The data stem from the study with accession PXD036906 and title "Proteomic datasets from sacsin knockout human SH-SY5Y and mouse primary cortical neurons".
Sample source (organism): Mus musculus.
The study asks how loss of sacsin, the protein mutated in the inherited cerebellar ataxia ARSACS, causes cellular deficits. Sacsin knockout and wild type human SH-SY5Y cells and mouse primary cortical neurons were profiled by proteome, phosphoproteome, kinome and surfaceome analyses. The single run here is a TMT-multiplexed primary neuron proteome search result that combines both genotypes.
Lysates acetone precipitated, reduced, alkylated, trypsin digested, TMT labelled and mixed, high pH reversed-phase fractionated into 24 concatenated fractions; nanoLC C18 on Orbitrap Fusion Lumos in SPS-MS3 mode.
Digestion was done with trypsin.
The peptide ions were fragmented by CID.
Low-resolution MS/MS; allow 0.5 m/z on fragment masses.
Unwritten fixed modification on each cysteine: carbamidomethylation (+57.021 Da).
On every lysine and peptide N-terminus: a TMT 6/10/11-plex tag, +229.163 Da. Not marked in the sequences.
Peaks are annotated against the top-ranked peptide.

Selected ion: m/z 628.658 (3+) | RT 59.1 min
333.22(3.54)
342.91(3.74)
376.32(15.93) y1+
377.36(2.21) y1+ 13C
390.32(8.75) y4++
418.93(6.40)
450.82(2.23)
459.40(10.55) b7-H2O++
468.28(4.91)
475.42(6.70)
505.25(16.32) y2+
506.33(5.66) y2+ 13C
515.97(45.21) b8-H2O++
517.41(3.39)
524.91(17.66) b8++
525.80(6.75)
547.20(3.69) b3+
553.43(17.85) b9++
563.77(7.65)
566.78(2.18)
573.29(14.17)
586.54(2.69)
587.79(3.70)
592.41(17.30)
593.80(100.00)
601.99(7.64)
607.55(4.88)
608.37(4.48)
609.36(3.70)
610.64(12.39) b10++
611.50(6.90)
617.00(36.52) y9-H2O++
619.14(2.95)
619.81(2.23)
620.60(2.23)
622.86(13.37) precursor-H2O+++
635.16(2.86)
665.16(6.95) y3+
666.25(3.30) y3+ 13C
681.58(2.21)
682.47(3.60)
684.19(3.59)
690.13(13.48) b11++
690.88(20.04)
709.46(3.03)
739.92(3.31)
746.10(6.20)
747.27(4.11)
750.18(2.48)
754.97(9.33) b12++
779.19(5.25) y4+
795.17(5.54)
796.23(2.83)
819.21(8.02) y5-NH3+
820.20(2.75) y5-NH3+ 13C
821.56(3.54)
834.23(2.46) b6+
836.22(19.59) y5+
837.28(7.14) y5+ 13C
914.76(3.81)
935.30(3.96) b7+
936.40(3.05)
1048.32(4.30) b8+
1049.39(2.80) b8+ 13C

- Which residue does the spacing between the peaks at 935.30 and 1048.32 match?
  That is a gap of 113.02, so it matches leucine or isoleucine (L/I) (residue mass 113.08).

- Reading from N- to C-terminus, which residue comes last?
  K, that is, lysine.

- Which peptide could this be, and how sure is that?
  MDASLSTLGNCEK (0.99)

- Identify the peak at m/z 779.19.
  m/z 779.19 corresponds to y4+, i.e. the last 4 residues (NCEK), charge 1+.

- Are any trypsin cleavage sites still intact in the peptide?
  No, none.